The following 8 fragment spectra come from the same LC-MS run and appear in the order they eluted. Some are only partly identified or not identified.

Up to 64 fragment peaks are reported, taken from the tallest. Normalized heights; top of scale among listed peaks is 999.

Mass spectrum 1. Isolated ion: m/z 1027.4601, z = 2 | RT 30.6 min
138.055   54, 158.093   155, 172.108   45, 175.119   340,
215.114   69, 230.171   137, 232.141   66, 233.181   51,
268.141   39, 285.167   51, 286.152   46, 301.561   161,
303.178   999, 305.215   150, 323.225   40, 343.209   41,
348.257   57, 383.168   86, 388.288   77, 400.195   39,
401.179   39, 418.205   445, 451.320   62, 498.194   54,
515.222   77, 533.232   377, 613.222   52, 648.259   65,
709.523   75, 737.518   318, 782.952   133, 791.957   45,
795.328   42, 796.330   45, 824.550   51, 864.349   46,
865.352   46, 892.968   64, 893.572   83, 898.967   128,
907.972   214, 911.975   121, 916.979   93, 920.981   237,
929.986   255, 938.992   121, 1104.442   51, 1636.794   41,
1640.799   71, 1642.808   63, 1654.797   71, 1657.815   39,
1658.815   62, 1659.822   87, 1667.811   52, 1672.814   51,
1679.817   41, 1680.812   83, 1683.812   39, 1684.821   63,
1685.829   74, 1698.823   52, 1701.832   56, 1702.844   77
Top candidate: (+304.21)-K(+304.21)SS(+79.97)TS(+79.97)FDDDAGR - 0.70; (+304.21)-K(+304.21)SST(+79.97)S(+79.97)FDDDAGR - 0.25
Positional isomers that this scan does not fully resolve.
Neutral mass: 2052.906 Da
Fragment matches for the first candidate: 175.119 = y(1) | 232.141 = y(2) | 303.178 = y(3) | 418.205 = y(4) | 533.232 = y(5) | 648.259 = y(6) | 795.328 = y(7) | 737.518 = b(1) | 824.550 = b(2) | 158.093 = y(1)-NH3 | 215.114 = y(2)-NH3 | 285.167 = y(3)-H2O | 286.152 = y(3)-NH3 | 400.195 = y(4)-H2O | 401.179 = y(4)-NH3 | 515.222 = y(5)-H2O | 864.349 = y(8)-H3PO4 | 893.572 = b(3)-H3PO4 | 709.523 = a(1) | 305.215 = intact tag | 865.352 = y(8)-H3PO4 iso1

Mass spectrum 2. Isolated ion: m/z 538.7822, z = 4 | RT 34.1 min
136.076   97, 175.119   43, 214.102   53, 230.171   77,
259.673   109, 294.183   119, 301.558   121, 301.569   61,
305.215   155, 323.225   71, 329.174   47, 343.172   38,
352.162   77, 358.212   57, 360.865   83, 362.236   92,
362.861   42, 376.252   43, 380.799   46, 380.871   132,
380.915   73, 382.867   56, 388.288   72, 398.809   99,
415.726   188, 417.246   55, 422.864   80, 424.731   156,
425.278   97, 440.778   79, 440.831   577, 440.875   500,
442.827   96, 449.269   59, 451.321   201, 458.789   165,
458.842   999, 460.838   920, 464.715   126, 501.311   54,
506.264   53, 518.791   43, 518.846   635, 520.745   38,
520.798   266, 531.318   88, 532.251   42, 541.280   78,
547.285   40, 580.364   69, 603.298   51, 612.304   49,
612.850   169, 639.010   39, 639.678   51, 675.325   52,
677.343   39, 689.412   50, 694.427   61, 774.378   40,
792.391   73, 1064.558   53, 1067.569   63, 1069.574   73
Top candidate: (+304.21)-GRS(+79.97)QDYPDRLEK(+304.21) - 0.99
PTMs: a TMTpro tag on the N-terminus, phosphorylation on S3 and a TMTpro tag on K12
Precursor error: +1.2 ppm
Matched intensity: 20%
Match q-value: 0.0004
Neutral mass: 2151.100 Da
Fragment matches: 451.321 = y(1) | 580.364 = y(2) | 425.278 = y(4)++ | 531.318 = y(6)++ | 612.850 = y(7)++ | 362.236 = b(1) | 259.673 = b(2)++ | 343.172 = b(3)++ | 464.715 = b(5)++ | 501.311 = b(2)-NH3 | 294.183 = b(3)-H3PO4++ | 358.212 = b(4)-H3PO4++ | 415.726 = b(5)-H3PO4++ | 603.298 = b(8)-H3PO4++ | 136.076 = Y immonium | 305.215 = intact tag

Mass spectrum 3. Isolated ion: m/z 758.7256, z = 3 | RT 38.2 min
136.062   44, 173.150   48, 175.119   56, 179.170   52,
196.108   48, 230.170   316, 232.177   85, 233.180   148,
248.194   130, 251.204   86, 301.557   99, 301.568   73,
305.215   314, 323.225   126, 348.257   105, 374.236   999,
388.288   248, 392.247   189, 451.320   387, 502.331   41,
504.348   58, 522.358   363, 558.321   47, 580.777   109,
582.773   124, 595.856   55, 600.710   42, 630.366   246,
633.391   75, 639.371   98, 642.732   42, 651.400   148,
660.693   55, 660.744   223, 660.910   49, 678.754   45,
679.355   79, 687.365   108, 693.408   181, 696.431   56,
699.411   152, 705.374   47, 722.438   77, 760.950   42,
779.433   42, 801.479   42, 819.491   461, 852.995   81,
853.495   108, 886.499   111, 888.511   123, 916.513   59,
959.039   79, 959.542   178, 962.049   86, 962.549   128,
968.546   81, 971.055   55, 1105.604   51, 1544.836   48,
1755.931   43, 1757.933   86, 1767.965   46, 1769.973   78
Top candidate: (+304.21)-S(+79.97)PSEAK(+304.21)S(+79.97)PAEAK(+304.21) - 0.55; (+304.21)-SPS(+79.97)EAK(+304.21)S(+79.97)PAEAK(+304.21) - 0.45
Positional isomers that this scan does not fully resolve.
Neutral mass: 2273.155 Da
Fragment matches for the first candidate: 451.320 = y(1) | 522.358 = y(2) | 651.400 = y(3) | 722.438 = y(4) | 819.491 = y(5) | 504.348 = y(2)-H2O | 633.391 = y(3)-H2O | 801.479 = y(5)-H2O | 888.511 = y(6)-H3PO4 | 660.910 = y(7)-H3PO4++ | 696.431 = y(8)-H3PO4++ | 760.950 = y(9)-H3PO4++ | 852.995 = y(11)-H3PO4++ | 558.321 = b(3)-H3PO4 | 687.365 = b(4)-H3PO4 | 595.856 = b(6)-H3PO4++ | 679.355 = b(7)-H3PO4++ | 305.215 = intact tag | 853.495 = y(11)-H3PO4++ iso1

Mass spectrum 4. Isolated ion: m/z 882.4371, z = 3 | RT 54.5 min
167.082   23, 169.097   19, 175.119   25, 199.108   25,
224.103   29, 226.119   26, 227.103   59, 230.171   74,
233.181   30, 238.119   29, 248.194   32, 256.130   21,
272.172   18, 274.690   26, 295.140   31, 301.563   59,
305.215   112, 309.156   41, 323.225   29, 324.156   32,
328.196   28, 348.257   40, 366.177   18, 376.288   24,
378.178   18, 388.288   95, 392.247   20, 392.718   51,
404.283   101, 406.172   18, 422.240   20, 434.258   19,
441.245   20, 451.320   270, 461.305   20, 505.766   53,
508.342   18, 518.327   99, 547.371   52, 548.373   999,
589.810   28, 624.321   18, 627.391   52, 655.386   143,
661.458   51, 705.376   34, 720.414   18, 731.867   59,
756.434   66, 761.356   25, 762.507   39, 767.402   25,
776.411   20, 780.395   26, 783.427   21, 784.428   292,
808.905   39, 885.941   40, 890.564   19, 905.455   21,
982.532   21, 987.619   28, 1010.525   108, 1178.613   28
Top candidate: unidentified
Neutral mass: 2644.289 Da

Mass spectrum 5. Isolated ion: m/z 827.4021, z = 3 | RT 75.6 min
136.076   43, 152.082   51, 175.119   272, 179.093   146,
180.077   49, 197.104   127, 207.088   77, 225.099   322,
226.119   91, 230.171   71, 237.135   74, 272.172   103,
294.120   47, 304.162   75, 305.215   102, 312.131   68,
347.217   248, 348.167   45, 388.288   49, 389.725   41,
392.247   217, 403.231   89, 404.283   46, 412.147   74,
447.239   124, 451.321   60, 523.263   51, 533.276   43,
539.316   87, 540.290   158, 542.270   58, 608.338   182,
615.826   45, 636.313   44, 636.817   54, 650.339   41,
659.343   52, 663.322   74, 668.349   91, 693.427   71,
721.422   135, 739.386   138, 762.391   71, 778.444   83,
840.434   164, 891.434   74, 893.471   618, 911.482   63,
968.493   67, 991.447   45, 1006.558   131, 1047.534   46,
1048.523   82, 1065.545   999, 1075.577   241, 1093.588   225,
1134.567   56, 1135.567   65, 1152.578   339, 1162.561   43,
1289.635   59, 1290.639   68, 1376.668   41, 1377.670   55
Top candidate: (+304.21)-SFS(+79.97)LGDLSHSPQTAQHVER - 0.99
PTMs: a TMTpro tag on the N-terminus and phosphorylation on S3
Precursor error: +1.1 ppm
Matched intensity: 77%
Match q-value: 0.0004
Neutral mass: 2479.184 Da
Fragment matches: 175.119 = y(1) | 304.162 = y(2) | 403.231 = y(3) | 540.290 = y(4) | 668.349 = y(5) | 739.386 = y(6) | 840.434 = y(7) | 968.493 = y(8) | 1065.545 = y(9) | 533.276 = y(9)++ | 1152.578 = y(10) | 1289.635 = y(11) | 1376.668 = y(12) | 392.247 = b(1) | 539.316 = b(2) | 991.447 = b(6) | 523.263 = y(4)-NH3 | 650.339 = y(5)-H2O | 1047.534 = y(9)-H2O | 1048.523 = y(9)-NH3 | 1134.567 = y(10)-H2O | 636.313 = y(11)-H2O++ | 608.338 = b(3)-H3PO4 | 721.422 = b(4)-H3PO4 | 778.444 = b(5)-H3PO4 | 893.471 = b(6)-H3PO4 | 1006.558 = b(7)-H3PO4 | 1093.588 = b(8)-H3PO4 | 615.826 = b(9)-H3PO4++ | 659.343 = b(10)-H3PO4++ | 197.104 = int(SH-CO) | 207.088 = int(SH-H2O) | 225.099 = int(SH) | 226.119 = int(PQ) | 237.135 = int(HV) | 294.120 = int(SHS-H2O) | 312.131 = int(SHS) | 663.322 = int(PQTAQH) | 305.215 = intact tag | 636.817 = y(11)-H2O++ iso1 | 1135.567 = y(10)-H2O iso1 | 1290.639 = y(11) iso1 | 1377.670 = y(12) iso1

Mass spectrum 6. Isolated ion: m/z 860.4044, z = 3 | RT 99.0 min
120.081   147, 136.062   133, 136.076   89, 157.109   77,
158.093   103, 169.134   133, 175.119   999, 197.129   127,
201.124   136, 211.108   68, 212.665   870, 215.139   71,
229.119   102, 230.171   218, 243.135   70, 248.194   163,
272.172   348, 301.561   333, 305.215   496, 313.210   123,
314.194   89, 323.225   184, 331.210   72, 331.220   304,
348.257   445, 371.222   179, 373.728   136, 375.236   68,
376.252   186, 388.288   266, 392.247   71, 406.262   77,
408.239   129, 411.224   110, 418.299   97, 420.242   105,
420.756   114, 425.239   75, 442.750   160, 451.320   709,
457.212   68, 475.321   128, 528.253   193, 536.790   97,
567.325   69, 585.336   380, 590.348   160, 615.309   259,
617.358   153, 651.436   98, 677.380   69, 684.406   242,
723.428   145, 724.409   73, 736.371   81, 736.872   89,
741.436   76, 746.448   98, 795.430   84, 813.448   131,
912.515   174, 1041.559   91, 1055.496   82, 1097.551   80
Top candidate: (+304.21)-AVDSS(+79.97)S(+79.97)EEIEVEVPVVDRR - 0.75; (+304.21)-AVDS(+79.97)S(+79.97)SEEIEVEVPVVDRR - 0.05; (+304.21)-AVDS(+79.97)SS(+79.97)EEIEVEVPVVDRR - 0.05
Positional isomers that this scan does not fully resolve.
Neutral mass: 2578.191 Da
Fragment matches for the first candidate: 175.119 = y(1) | 331.220 = y(2) | 741.436 = y(6) | 371.222 = y(6)++ | 420.756 = y(7)++ | 376.252 = b(1) | 475.321 = b(2) | 590.348 = b(3) | 677.380 = b(4) | 157.109 = y(1)-H2O | 158.093 = y(1)-NH3 | 313.210 = y(2)-H2O | 314.194 = y(2)-NH3 | 723.428 = y(6)-H2O | 724.409 = y(6)-NH3 | 348.257 = a(1) | 411.224 = int(PVVD) | 425.239 = int(VEVP) | 567.325 = int(PVVDR) | 305.215 = intact tag

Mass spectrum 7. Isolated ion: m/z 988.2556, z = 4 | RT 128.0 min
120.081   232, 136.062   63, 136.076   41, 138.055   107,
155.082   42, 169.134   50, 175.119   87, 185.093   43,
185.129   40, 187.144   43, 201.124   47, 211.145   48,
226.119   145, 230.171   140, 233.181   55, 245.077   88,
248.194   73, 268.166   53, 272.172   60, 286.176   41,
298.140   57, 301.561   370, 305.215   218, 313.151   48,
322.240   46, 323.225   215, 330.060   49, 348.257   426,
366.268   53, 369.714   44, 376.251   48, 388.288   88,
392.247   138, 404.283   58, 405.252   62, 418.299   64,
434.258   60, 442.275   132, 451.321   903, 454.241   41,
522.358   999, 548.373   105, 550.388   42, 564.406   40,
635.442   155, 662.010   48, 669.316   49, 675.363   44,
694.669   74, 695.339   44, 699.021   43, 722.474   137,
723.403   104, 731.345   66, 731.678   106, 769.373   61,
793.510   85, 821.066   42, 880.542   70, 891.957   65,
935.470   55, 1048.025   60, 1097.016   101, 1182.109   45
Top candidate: no peptide assigned
Neutral mass: 3948.993 Da

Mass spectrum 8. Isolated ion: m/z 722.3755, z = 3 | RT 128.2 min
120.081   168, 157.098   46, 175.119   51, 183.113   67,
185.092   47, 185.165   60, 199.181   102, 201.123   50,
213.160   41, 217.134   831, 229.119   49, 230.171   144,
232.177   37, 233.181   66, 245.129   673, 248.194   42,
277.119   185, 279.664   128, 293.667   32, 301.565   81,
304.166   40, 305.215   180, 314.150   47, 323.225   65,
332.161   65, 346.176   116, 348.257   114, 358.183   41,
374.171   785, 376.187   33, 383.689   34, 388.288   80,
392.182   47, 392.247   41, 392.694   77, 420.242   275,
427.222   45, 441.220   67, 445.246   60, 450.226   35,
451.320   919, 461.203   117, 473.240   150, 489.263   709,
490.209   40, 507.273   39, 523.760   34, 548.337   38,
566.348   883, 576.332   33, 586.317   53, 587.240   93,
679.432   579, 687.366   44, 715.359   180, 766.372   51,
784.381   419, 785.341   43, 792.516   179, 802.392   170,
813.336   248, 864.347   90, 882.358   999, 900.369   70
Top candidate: (+304.21)-DS(+79.97)PESPFEVIIDK(+304.21) isolated at M+1 - 0.90
PTMs: a TMTpro tag on the N-terminus, phosphorylation on S2 and a TMTpro tag on K13
Matched intensity: 80%
Neutral mass: 2164.105 Da (M+1 peak)
Fragment matches: 451.320 = y(1) | 566.348 = y(2) | 679.432 = y(3) | 792.516 = y(4) | 420.242 = b(1) | 587.240 = b(2) | 813.336 = b(4) | 900.369 = b(5) | 548.337 = y(2)-H2O | 489.263 = b(2)-H3PO4 | 586.317 = b(3)-H3PO4 | 715.359 = b(4)-H3PO4 | 802.392 = b(5)-H3PO4 | 882.358 = b(5)-H2O | 392.247 = a(1) | 785.341 = a(4) | 157.098 = int(SP-CO) | 185.092 = int(SP) | 185.165 = int(VI-CO) | 201.123 = int(EV-CO) | 213.160 = int(VI) | 217.134 = int(PF-CO) | 229.119 = int(EV) | 245.129 = int(PF) | 277.119 = int(FE) | 314.150 = int(SPF-H2O) | 332.161 = int(SPF) | 374.171 = int(PFE) | 376.187 = int(FEV) | 461.203 = int(ESPF) | 473.240 = int(PFEV) | 120.081 = F immonium | 305.215 = intact tag

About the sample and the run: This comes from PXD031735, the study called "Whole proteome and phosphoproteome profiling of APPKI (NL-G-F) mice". Organism(s): Mus musculus. Conditions of this sample: material: brain. Digest: trypsin. Instrument = Q Exactive HF; fragmentation = HCD.